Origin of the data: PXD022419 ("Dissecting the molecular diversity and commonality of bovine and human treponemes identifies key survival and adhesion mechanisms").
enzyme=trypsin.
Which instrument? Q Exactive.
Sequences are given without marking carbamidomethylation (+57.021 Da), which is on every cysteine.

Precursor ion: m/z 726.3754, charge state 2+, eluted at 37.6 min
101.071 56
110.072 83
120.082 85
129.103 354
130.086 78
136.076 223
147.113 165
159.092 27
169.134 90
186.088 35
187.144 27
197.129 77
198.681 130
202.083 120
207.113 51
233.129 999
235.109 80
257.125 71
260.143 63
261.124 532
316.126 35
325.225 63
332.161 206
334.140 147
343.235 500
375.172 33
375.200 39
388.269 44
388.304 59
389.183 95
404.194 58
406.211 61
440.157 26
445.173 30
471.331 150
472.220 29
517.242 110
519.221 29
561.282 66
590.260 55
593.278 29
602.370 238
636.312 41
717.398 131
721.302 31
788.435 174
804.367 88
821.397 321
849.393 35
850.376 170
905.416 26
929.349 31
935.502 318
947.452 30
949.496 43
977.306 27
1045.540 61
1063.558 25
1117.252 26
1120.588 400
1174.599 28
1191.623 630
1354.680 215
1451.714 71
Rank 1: PYAGQFADMKPVK
Match confidence: secure, 99%
PTMs: none
Elemental formula: C67H102N16O18S
Theoretical neutral mass: 1450.7279 Da
Mass error: +5.8 ppm
Backbone bonds with an ion: 11 of 12
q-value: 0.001
Protein match: Large ribosomal subunit protein uL3 (rplC, A0A0B7H2S9)
Precursor neutral mass: 1450.736 Da
Residues whose order the peaks leave open: P11-V12
Interpreted peaks: Imm-Q at 101.07, Imm-F at 120.08, y(1)-18 at 129.10, y(1)-17 at 130.09, Imm-Y at 136.08, y(1) at 147.11, internal PV-28 at 169.13, internal GQ at 186.09, internal PV at 197.13, internal YA-28 at 207.11, a(2) at 233.13, internal YA at 235.11, internal AGQ at 257.13, internal MK at 260.14, b(2) at 261.12, y(3)-18 at 325.23, b(3) at 332.16, internal FAD at 334.14, y(3) at 343.24, internal DMK at 375.17, b(4) at 389.18, internal AGQF at 404.19, y(4) at 471.33, b(5) at 517.24, y(5) at 602.37, y(6) at 717.40, y(7) at 788.44, b(8) at 850.38, y(8) at 935.50, y(9) at 1063.56, y(10) at 1120.59, y(11)-17 at 1174.60, y(11) at 1191.62, y(12) at 1354.68